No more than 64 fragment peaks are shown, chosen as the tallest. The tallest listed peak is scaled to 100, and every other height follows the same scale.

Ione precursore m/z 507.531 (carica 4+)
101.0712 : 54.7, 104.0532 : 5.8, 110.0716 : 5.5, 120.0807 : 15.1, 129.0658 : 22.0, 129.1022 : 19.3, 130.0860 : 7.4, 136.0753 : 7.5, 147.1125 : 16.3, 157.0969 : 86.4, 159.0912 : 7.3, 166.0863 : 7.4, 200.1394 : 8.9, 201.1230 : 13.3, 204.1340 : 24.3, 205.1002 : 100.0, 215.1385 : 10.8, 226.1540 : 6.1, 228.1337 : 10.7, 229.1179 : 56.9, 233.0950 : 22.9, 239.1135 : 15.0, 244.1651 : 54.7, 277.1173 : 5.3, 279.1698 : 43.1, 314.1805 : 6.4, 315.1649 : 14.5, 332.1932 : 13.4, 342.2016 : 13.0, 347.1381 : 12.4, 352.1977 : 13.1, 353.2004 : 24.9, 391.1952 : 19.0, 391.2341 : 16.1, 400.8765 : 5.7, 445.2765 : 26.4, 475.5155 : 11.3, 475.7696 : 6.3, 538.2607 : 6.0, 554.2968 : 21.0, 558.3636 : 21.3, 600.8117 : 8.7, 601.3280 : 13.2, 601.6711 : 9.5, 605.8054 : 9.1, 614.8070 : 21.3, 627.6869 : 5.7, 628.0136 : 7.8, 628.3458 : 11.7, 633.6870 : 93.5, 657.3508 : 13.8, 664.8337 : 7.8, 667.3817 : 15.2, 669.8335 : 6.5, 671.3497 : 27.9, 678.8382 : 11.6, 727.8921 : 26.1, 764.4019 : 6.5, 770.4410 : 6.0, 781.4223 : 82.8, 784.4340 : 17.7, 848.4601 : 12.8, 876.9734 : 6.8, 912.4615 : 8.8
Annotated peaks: 147.1125 -> y1, 204.1340 -> y2, 332.1932 -> y3, 445.2765 -> y4, 558.3636 -> y5, 633.6870 -> y16³⁺, 475.5155 -> y16⁴⁺, 129.0658 -> b2, 678.8382 -> b12²⁺, 848.4601 -> b15²⁺, 129.1022 -> y1-H2O, 130.0860 -> y1-NH3, 314.1805 -> y3-H2O, 315.1649 -> y3-NH3, 669.8335 -> b12-H2O²⁺, 101.0712 -> a2, 342.2016 -> int ILD, 475.7696 -> y16⁴⁺ iso1
Proposed peptide: GAPERILDRC(+57.02)STILLQGK
Conf.: fairly confident
Mods: carbamidomethylation on C10
Calculated monoisotopic mass: 2026.0993 Da
Share of listed intensity explained: 30%
Backbone bonds with an ion: 7 of 17
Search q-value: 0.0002
Protein match: Sodium/potassium-transporting ATPase subunit alpha-3 (ATP1A3, P13637)
Residues: 499-516
Taxon: Homo sapiens
Observed mass: 2026.095 Da
Stretches of unproven order: G1-A2, P3-T12
Likely interfering peptide: TMNIYFPK, charge 2, m/z 507.26; its peaks: 233.0950 -> b2, 244.1651 -> y2, 347.1381 -> b3, 391.2341 -> y3, 554.2968 -> y4, 667.3817 -> y5, 781.4223 -> y6, 912.4615 -> y7

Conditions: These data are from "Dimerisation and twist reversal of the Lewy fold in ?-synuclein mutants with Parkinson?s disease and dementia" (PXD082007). The sample under study is from Homo sapiens. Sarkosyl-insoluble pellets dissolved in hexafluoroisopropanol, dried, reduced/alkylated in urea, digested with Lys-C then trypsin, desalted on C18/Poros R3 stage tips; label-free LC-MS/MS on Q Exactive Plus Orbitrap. Sample details: material: brain; extract: sarkosyl-insoluble fraction; method: label-free LC-MS/MS, Q Exactive Plus. For digestion, trypsin was used. Acquired with HCD fragmentation.